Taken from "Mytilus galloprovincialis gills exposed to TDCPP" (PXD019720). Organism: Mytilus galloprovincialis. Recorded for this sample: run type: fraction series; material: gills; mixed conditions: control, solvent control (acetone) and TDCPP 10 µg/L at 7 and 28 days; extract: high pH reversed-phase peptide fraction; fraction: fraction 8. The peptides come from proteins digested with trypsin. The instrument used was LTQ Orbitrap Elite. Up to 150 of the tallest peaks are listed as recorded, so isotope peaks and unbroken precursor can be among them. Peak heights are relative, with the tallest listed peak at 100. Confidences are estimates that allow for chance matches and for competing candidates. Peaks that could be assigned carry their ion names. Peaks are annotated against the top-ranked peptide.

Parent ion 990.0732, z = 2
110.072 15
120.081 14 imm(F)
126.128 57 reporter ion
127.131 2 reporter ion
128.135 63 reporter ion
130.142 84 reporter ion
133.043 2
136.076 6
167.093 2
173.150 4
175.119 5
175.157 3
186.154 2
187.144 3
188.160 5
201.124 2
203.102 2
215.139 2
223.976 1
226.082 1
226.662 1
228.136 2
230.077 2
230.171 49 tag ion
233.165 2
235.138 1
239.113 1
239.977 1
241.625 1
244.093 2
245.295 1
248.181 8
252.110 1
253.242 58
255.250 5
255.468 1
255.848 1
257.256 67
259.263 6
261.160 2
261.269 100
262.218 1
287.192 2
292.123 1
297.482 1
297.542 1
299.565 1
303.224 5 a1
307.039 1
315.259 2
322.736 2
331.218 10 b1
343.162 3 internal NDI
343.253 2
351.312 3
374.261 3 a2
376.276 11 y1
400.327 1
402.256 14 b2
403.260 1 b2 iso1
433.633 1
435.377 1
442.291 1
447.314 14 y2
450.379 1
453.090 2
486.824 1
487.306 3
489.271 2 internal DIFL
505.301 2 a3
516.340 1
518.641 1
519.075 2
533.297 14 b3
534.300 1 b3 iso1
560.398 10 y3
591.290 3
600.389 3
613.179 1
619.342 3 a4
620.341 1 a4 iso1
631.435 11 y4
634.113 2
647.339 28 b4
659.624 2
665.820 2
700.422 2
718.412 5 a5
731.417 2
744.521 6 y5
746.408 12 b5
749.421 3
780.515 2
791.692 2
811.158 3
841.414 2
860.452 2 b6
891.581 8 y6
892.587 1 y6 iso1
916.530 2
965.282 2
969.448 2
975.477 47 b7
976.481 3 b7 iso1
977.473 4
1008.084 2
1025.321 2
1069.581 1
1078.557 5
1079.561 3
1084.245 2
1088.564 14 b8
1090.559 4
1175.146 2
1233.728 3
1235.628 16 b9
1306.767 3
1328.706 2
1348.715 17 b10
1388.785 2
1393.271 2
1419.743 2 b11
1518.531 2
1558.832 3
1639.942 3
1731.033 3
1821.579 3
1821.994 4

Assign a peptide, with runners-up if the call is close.
(+229.16)-TAMNVNDIFLAIAK(+229.16) (99%)

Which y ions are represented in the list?
y1, y2, y3, y4, y5 and y6.

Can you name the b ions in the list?
b1, b2, b3, b4, b5, b6, b7, b8, b9, b10 and b11.

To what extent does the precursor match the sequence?
The m/z should be 990.0736 in theory, so the error is -0.4 ppm.